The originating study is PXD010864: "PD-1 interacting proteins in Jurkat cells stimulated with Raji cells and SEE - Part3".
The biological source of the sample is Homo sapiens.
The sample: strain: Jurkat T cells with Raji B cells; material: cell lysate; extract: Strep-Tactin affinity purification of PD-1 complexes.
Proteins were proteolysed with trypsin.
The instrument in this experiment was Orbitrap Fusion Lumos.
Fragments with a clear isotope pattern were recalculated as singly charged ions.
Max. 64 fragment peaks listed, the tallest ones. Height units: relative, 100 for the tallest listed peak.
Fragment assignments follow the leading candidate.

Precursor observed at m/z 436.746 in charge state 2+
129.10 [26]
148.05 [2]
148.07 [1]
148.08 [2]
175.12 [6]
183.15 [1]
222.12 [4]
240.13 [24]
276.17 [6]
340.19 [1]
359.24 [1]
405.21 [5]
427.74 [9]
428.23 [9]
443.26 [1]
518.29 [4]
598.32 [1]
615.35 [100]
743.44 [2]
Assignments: y5 = 615.35 | b2-H2O = 240.13 | prec-H2O++ = 427.74 | y1 = 175.12 | y2 = 276.17 | y3 = 405.21 | y4 = 518.29 | y6 = 743.44 | int(PIE) = 340.19 | y5-NH3 = 598.32
Proposed sequence: EKPIETR
Reliability: 0.95
Modified residues: none
Molecular formula: C37H65N11O13
Theoretical neutral mass: 871.4763 Da
Intensity explained: 77%
Bond coverage: 6 of 6
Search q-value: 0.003